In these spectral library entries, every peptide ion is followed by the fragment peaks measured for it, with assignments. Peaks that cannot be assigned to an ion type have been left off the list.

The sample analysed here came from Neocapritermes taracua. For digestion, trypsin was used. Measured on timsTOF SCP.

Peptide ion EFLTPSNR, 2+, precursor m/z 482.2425
249.122 24 a2
277.116 15 b2
372.186 6 b3-H2O
473.242 100 y4
574.290 52 y5
669.363 6 y6-H2O
687.373 43 y6
834.446 3 y7
ID confidence: 0.99